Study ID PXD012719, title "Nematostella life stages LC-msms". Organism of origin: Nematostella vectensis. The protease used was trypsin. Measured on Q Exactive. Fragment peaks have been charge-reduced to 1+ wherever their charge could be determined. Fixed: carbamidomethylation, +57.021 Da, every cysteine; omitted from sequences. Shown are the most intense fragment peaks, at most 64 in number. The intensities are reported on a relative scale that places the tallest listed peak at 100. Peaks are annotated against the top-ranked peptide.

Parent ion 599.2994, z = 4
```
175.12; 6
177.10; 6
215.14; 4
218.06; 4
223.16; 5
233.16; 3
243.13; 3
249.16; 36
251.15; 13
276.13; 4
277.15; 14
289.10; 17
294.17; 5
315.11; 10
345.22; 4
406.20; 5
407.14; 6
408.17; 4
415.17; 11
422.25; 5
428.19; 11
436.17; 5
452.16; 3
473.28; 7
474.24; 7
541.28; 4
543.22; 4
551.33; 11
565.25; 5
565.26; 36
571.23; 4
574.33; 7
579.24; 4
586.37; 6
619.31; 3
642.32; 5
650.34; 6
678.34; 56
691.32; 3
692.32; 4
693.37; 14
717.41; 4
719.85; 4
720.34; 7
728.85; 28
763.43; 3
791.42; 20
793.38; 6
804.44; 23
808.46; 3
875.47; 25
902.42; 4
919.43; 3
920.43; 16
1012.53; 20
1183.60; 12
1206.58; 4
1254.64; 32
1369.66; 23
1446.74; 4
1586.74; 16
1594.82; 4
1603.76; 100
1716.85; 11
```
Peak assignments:
| m/z | ion |
|---|---|
| 175.12 | y(1) |
| 345.22 | y(3) |
| 473.28 | y(4) |
| 586.37 | y(5) |
| 717.41 | y(6) |
| 804.44 | y(7) |
| 875.47 | y(8) |
| 1012.53 | y(9) |
| 1183.60 | y(11) |
| 1254.64 | y(12) |
| 1369.66 | y(13) |
| 728.85 | y(14)^2 |
| 1603.76 | y(15) |
| 1716.85 | y(16) |
| 251.15 | b(2) |
| 565.26 | b(5) |
| 678.34 | b(6) |
| 791.42 | b(7) |
| 619.31 | y(12)-17^2 |
| 719.85 | y(14)-18^2 |
| 720.34 | y(14)-17^2 |
| 1586.74 | y(15)-17 |
| 793.38 | y(15)-18^2 |
| 223.16 | a(2) |
| 650.34 | a(6) |
| 763.43 | a(7) |
| 218.06 | internal GC |
| 315.11 | internal PGC |
| 428.19 | internal LPGC |
| 541.28 | internal PGCLI |
Candidates, best first:
  HLPGCLIFSDAGNHASMIQGIR, probability 99%
Modifications: only the fixed ones
Formula: C103H164N32O30S2
Theoretical neutral mass: 2393.1733 Da
Matched intensity: 68%
Bonds covered: 16 of 21
Protein's organism: Nematostella vectensis
Measured neutral mass: 2393.168 Da
Order not shown by the fragments: H1-L2, P3-C5, G12-N13, G20-I21